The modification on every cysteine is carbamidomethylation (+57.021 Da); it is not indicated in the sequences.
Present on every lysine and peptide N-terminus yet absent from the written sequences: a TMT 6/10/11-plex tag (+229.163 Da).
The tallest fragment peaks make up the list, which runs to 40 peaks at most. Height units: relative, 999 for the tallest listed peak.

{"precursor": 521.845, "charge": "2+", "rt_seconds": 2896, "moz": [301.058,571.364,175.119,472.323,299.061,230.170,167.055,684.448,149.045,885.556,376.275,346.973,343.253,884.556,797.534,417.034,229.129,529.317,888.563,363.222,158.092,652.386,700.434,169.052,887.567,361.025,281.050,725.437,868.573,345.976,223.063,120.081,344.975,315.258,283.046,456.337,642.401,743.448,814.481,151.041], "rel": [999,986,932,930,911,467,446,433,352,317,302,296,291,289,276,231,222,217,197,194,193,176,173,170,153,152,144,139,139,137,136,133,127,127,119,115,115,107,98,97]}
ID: LIDILAR - 80%; else ILDLIAR - 15%
Annotated peaks, taking the likeliest candidate:
158.092: y1-NH3
175.119: y1
229.129: y2-NH3
230.170: cleaved tag
315.258: a1
343.253: b1
456.337: b2
472.323: y4
571.364: b3
684.448: b4
700.434: y6
797.534: b5
868.573: b6

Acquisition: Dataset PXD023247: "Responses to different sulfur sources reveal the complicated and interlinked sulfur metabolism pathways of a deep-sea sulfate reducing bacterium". The sample analysed here came from Oceanidesulfovibrio marinus. Sample conditions: run type: fraction series; strain: CS1; material: cells. For digestion, trypsin was used. For these measurements the instrument was Q Exactive Plus and fragmentation was done by HCD.